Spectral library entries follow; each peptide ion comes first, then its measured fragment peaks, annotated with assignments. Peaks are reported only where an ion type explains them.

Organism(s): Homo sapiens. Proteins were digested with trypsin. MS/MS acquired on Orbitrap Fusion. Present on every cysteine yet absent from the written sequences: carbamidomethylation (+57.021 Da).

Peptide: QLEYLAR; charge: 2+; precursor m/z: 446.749
136.076 | 299 "Imm-Y"
157.109 | 13 "y1-H2O"
157.134 | 14 "int. LA-CO"
158.092 | 95 "y1-NH3"
175.119 | 440 "y1"
185.129 | 35 "int. LA"
214.155 | 183 "a2"
215.139 | 20 "int. LE-CO"
224.140 | 182 "b2-H2O"
225.124 | 104 "b2-NH3"
229.130 | 162 "y2-NH3"
242.150 | 22 "b2"
243.134 | 24 "int. LE"
246.156 | 383 "y2"
249.160 | 66 "int. YL-CO"
265.119 | 76 "int. EY-CO"
275.103 | 27 "int. EY-H2O"
277.155 | 39 "int. YL"
293.114 | 117 "int. EY"
342.214 | 99 "y3-NH3"
348.192 | 16 "int. YLA"
353.183 | 85 "b3-H2O"
354.166 | 51 "b3-NH3"
359.241 | 391 "y3"
371.193 | 13 "b3"
388.187 | 58 "int. LEY-H2O"
406.198 | 54 "int. LEY"
437.743 | 169 "precursor-H2O++"
505.277 | 44 "y4-NH3"
516.246 | 88 "b4-H2O"
522.304 | 727 "y4"
629.329 | 38 "b5-H2O"
633.336 | 290 "y5-H2O"
651.346 | 999 "y5"
764.430 | 198 "y6"
Reliability: firm

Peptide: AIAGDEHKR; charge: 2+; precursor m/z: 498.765
157.134 | 656 "a2"
175.119 | 95 "y1"
185.129 | 137 "b2"
371.186 | 144 "y6++"
406.705 | 157 "y7++"
440.276 | 77 "y3"
569.317 | 253 "y4"
684.345 | 67 "y5"
741.367 | 292 "y6"
795.380 | 64 "y7-NH3"
812.404 | 999 "y7"
Reliability: firm

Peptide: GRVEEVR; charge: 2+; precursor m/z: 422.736
158.093 | 208 "y1-NH3"
175.120 | 547 "y1"
197.104 | 513 "b2-NH3"
214.131 | 115 "b2"
257.162 | 127 "y2-NH3"
274.189 | 669 "y2"
296.173 | 131 "b3-NH3"
385.714 | 190 "y6-NH3++"
403.231 | 170 "y3"
442.244 | 294 "b4"
532.275 | 464 "y4"
543.292 | 440 "a5"
571.287 | 999 "b5"
631.346 | 431 "y5"
Reliability: firm

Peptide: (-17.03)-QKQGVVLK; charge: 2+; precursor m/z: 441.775
129.102 | 999 "y1-H2O"
130.086 | 404 "y1-NH3"
147.113 | 556 "y1"
157.097 | 34 "int. GV"
185.165 | 48 "int. VL-CO"
186.087 | 48 "int. QG"
213.160 | 24 "int. VL"
222.124 | 245 "b2-H2O"
223.108 | 31 "b2-NH3"
240.135 | 393 "b2"
242.186 | 70 "y2-H2O"
256.166 | 212 "int. GVV"
257.161 | 75 "int. KQ"
260.197 | 375 "y2"
285.156 | 228 "int. QGV"
350.182 | 82 "b3-H2O"
351.166 | 49 "b3-NH3"
359.266 | 161 "y3"
368.193 | 119 "b3"
384.224 | 93 "int. QGVV"
408.188 | 43 "b4-NH3"
425.215 | 72 "b4"
433.261 | 28 "precursor-NH3++"
458.334 | 46 "y4"
496.288 | 143 "a5"
506.272 | 75 "b5-H2O"
507.257 | 81 "b5-NH3"
515.355 | 265 "y5"
524.283 | 190 "b5"
595.356 | 106 "a6"
605.341 | 48 "b6-H2O"
606.327 | 52 "b6-NH3"
623.350 | 70 "b6"
626.387 | 169 "y6-NH3"
643.413 | 98 "y6"
Reliability: firm